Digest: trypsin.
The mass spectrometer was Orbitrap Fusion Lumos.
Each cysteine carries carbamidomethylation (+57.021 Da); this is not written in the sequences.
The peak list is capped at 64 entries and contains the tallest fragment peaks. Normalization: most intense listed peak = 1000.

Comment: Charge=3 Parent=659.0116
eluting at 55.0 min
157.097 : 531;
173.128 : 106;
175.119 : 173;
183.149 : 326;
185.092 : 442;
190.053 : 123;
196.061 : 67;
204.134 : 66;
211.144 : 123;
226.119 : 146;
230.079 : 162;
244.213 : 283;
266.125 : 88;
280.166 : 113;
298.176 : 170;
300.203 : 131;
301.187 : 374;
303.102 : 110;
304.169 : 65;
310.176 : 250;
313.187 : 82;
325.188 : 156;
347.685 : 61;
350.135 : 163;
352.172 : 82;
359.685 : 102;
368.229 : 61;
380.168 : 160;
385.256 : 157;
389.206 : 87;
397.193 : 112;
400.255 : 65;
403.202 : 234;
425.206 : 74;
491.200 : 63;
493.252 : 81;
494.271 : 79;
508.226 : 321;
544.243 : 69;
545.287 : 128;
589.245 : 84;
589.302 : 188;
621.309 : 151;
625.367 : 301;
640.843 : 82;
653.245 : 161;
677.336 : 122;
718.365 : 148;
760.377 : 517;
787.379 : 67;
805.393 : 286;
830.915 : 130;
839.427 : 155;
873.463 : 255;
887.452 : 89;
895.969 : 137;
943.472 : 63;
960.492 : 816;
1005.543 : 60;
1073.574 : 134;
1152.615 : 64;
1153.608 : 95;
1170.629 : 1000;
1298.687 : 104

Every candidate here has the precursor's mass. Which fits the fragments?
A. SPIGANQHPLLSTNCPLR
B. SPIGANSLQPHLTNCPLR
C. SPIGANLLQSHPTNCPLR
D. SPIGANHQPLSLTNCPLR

Answer D: SPIGANHQPLSLTNCPLR. Per candidate, the matched b and y ions number 14 for A, 10 for B, 9 for C and 16 for D.

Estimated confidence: secure, 99%
Marked peaks:
- y10, 1170.629
- y8, 960.492
- a2, 157.097
- y6, 760.377
- b2, 185.092
- int(PI-CO), 183.149
- b8, 805.393
- y7, 873.463
- b8^2+, 403.202
- y1, 175.119
- b3, 298.176
- int(NHQ), 380.168
- y3, 385.256
- y15^2+, 839.427
- int(QP), 226.119
- y16^2+, 895.969
- y9, 1073.574
- y15-NH3^2+, 830.915
- y4, 545.287
- int(PI), 211.144
- b7, 677.336
- b3-H2O, 280.166
- y11, 1298.687
- y10-NH3, 1153.608
- y16-NH3^2+, 887.452
- int(HQ), 266.125
- y11-H2O^2+, 640.843
- b8-H2O, 787.379
- y10-H2O, 1152.615
- y8-NH3, 943.472
- y3-NH3, 368.229